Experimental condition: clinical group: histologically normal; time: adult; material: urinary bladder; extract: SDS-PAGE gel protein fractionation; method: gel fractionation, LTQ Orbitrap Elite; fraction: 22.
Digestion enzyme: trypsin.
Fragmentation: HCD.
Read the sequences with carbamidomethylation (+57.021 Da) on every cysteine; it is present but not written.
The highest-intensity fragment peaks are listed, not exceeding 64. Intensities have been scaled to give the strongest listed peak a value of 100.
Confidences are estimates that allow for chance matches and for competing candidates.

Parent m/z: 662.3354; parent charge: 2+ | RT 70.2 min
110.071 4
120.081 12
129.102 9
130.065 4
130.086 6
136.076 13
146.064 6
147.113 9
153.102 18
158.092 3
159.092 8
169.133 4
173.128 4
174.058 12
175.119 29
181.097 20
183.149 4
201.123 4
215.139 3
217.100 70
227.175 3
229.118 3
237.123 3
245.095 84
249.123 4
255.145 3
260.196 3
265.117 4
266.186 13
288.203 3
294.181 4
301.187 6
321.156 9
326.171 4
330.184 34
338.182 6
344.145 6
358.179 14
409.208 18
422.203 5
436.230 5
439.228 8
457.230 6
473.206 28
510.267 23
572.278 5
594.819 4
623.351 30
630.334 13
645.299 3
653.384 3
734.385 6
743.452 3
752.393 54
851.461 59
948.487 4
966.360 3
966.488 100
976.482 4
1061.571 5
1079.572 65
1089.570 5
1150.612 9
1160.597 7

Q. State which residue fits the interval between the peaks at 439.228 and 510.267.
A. The spacing comes out at 71.039. That corresponds to alanine (A), residue mass 71.037.

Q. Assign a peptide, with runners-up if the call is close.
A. (+42.01)-MALDVEIATYR
Confidence: 0.99
Other possibilities: n/a

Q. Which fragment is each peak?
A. 136.076 (Y immonium), 146.064 (a1), 158.092 (y1-NH3), 174.058 (b1), 175.119 (y1), 201.123 (internal LD-CO), 217.100 (a2), 229.118 (internal LD), 237.123 (internal TY-CO), 245.095 (b2), 265.117 (internal TY), 321.156 (y2-NH3), 330.184 (a3), 338.182 (y2), 344.145 (internal DVE), 358.179 (b3), 422.203 (y3-NH3), 439.228 (y3), 457.230 (internal LDVE), 473.206 (b4), 510.267 (y4), 572.278 (b5), 623.351 (y5), 734.385 (y6-H2O), 752.393 (y6), 851.461 (y7), 948.487 (y8-H2O), 966.488 (y8), 1061.571 (y9-H2O), 1079.572 (y9), 1150.612 (y10)

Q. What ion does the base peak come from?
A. The identity of the m/z 966.488 peak is y8: the last 8 residues (DVEIATYR), charge 1+.

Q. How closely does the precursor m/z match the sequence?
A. The m/z should be 662.3343 in theory, so the error is +1.7 ppm.

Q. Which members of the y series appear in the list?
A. y1, y2, y3, y4, y5, y6, y7, y8, y9 and y10.